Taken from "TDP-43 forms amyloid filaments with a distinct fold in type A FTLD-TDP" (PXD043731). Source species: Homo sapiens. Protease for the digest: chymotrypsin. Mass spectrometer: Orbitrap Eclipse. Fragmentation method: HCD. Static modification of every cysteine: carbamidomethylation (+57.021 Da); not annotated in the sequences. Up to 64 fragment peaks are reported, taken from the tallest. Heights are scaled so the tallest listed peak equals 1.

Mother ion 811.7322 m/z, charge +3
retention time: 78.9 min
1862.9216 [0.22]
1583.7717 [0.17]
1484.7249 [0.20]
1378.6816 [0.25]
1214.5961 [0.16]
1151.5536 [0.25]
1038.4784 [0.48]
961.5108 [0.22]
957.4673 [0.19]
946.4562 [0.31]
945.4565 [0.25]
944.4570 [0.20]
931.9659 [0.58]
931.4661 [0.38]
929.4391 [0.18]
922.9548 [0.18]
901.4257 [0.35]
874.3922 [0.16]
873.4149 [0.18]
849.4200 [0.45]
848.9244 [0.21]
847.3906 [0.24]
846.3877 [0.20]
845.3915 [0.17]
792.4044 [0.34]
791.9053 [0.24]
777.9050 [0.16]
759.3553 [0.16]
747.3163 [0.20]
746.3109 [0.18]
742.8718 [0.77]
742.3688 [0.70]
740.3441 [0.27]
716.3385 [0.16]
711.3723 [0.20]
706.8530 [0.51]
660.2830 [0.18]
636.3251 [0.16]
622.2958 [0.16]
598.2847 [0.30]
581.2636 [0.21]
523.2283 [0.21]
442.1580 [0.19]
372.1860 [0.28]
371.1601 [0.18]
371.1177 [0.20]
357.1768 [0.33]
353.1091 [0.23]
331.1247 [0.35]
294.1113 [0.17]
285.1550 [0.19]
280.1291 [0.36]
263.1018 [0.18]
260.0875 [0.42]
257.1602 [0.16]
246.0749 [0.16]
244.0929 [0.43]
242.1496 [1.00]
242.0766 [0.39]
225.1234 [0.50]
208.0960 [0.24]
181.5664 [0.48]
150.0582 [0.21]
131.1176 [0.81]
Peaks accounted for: [(280.1291, "y_2"), (716.3385, "y_6"), (901.4257, "y_8"), (1038.4784, "y_9"), (1151.5536, "y_10"), (1378.6816, "y_12"), (931.4661, "y_17^2"), (242.1496, "b_2"), (357.1768, "b_3"), (263.1018, "y_2-NH3"), (922.9548, "y_17-NH3^2"), (225.1234, "b_2-NH3"), (242.0766, "internal DSG-H2O"), (260.0875, "internal DSG"), (285.1550, "internal AVN"), (331.1247, "internal QDS"), (598.2847, "internal PDGTLN"), (931.9659, "y_17^2 13C")]
What it could be: {"LQDSGAPDGTLNIIHGQHEAVNF": "strong"}
Mods: none | Mass error: +1.1 ppm | Share of listed intensity explained: 35% | Bonds covered: 9 of 22 | From protein: Methylmalonate-semialdehyde/malonate-semialdehyde dehydrogenase [acylating], mitochondrial (ALDH6A1, Q02252) | Location: 225-247 | Taxon: Homo sapiens | Observed mass: 2432.175 Da